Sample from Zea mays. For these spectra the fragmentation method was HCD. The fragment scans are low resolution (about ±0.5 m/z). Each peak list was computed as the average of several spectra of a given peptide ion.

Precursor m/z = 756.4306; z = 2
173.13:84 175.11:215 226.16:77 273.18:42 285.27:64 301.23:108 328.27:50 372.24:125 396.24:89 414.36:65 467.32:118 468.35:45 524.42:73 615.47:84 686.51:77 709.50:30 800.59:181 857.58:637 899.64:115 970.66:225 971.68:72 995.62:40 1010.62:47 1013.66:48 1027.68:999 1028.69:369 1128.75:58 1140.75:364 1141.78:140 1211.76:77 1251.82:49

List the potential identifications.
ATAGALGLGNAVELVR
Probability correct: 99%

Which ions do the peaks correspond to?
1027.68: y10+, 857.58: y8+, 1028.69: y10+ isotope, 1140.75: y11+, 970.66: y9+, 175.11: y1+, 800.59: y7+, 1141.78: y11+ isotope, 372.24: b5+, 467.32: b6-H2O+, 301.23: b4+, 173.13: b2+, 615.47: y5+, 226.16: b3-H2O+, 1211.76: y12+, 686.51: y6+, 524.42: b7-H2O+, 971.68: y9+ isotope, 1251.82: y13-NH3+, 1010.62: y10-NH3+, 273.18: a4+

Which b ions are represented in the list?
b2, b4 and b5.